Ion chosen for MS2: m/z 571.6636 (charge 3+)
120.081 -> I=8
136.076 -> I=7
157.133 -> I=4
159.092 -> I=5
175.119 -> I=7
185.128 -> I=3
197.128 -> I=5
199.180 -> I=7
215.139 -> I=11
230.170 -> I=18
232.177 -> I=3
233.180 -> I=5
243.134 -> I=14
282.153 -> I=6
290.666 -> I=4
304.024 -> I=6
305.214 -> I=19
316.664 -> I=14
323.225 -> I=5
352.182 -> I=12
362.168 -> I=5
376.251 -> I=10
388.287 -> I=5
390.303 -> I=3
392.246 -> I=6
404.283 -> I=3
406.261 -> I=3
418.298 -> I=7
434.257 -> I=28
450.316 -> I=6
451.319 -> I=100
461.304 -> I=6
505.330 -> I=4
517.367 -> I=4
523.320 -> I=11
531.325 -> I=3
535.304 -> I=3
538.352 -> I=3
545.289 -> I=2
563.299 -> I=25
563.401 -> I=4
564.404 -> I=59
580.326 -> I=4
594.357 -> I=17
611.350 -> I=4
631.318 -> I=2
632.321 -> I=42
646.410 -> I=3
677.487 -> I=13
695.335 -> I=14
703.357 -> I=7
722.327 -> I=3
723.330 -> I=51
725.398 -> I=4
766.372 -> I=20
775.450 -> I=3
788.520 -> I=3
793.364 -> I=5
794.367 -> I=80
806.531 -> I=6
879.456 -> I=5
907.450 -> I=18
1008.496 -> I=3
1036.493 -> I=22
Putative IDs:
#1 [TMTpro]-EEC[Carbamidomethyl]ALEIIK[TMTpro], probability 99%
Modified residues: a TMTpro tag on the N-terminus, carbamidomethylation on C3 and a TMTpro tag on K9
Theoretical neutral mass: 1711.9676 Da
Precursor mass error: +0.8 ppm
Matched intensity: 64%
Cleavages seen: 8 of 8
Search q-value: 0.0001
Precursor neutral mass: 1711.969 Da
Order not fixed by the main ion series: none
Peak identities:
m/z 157.133: internal AL-28
m/z 185.128: internal AL
m/z 215.139: internal LE-28
m/z 243.134: internal LE
m/z 305.214: intact tag
m/z 406.261: a1
m/z 434.257: b1
m/z 451.319: y1
m/z 535.304: a2
m/z 545.289: b2-18
m/z 563.299: b2
m/z 564.404: y2
m/z 677.487: y3
m/z 695.335: a3
m/z 723.330: b3
m/z 766.372: a4
m/z 788.520: y4-18
m/z 794.367: b4
m/z 806.531: y4
m/z 879.456: a5
m/z 907.450: b5
m/z 1008.496: a6
m/z 1036.493: b6

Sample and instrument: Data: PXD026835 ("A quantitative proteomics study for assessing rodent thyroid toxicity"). The analysed material came from Rattus norvegicus. The digesting enzyme was trypsin. Setup: Q Exactive HF, HCD.